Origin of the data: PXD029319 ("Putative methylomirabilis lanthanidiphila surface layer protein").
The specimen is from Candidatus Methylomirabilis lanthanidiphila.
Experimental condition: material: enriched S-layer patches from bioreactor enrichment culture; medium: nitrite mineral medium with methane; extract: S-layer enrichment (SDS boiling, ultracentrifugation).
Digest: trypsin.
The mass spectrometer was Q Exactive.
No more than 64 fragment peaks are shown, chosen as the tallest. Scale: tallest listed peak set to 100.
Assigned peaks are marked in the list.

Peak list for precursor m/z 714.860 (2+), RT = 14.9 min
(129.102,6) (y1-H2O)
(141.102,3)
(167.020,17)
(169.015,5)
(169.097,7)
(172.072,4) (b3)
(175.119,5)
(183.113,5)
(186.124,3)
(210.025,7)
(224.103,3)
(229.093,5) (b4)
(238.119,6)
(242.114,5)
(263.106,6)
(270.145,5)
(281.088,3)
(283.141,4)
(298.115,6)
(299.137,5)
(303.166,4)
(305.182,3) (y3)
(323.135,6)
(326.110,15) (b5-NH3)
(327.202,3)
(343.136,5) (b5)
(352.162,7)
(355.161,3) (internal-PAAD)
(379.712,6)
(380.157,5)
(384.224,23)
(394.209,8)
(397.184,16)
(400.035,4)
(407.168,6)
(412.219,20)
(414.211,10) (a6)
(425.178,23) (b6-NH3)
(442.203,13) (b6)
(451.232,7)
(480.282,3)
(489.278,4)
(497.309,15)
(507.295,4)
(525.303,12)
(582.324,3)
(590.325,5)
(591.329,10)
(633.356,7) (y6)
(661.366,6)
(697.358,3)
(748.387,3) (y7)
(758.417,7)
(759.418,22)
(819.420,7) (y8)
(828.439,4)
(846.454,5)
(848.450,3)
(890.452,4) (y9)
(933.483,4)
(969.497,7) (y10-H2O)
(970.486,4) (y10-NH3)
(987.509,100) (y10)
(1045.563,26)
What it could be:
- GGGGNVPAADNTLGTK (0.99)
Mods: none; Calculated mass: 1427.7005 Da; Explained intensity: 39%; Cleavages seen: 9 of 15; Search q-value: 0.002; Taxon: Candidatus Methylomirabilis; Observed mass: 1427.705 Da; Residues the ladder does not order: N11-L13, G14-K16